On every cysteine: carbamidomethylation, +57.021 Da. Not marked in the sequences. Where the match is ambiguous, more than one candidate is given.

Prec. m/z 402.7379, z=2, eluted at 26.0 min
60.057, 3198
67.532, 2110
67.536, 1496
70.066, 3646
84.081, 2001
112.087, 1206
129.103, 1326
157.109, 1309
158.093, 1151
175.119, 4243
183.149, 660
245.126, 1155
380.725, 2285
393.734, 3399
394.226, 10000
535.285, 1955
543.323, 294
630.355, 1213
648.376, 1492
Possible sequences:
#1 RITATSR, probability 98%
Modified residues: none
Calculated monoisotopic mass: 803.4613 Da
Precursor error: -0.1 ppm
Bonds covered: 4 of 6
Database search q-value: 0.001
Protein's organism: Pseudomonas putida
Labelled peaks: R-NH3 immonium = 112.087, y1-H2O = 157.109, y1-NH3 = 158.093, y1 = 175.119, y2-NH3 = 245.126, parent-H2O++ = 393.734, parent-NH3++ = 394.226, y5 = 535.285, b5 = 543.323, b6 = 630.355, y6 = 648.376

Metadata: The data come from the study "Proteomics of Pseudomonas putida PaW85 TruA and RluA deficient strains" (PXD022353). The sample under study is from Pseudomonas putida KT2440. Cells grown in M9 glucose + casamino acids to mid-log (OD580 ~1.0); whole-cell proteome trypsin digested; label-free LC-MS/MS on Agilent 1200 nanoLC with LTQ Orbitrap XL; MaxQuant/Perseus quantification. The protein sample was treated with trypsin for digestion. Note that the instrument was LTQ Orbitrap XL.